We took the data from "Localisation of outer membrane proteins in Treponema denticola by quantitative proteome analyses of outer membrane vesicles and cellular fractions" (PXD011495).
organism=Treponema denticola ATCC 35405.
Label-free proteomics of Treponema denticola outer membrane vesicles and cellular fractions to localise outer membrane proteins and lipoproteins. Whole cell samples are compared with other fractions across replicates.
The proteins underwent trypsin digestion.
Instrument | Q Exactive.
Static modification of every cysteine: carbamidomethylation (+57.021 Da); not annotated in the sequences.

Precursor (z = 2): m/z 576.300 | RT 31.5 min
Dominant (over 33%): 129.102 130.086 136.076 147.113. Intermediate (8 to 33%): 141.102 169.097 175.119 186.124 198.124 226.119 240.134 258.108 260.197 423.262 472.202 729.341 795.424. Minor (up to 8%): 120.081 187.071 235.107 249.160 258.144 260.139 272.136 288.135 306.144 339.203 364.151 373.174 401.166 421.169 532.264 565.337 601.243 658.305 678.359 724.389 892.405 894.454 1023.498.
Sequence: KEDVDAAYIK
Posterior probability: 0.99
Formula: C51H82N12O18
Bonds covered: 8 of 9
From protein: Elongation factor Ts (tsf, P61339)
Taxon: Treponema denticola
Neutral mass: 1150.585 Da
Residues the ladder does not order: V4-D5
Annotated peaks: 147.113: y1; 260.197: y2; 423.262: y3; 565.337: y5; 894.454: y8; 1023.498: y9; 258.144: b2; 373.174: b3; 658.305: b6; 729.341: b7; 892.405: b8; 129.102: y1-H2O; 130.086: y1-NH3; 240.134: b2-H2O; 187.071: int(DA); 235.107: int(AY); 258.108: int(DAA); 306.144: int(AAY); 401.166: int(DVDA); 421.169: int(DAAY); 136.076: immonium Y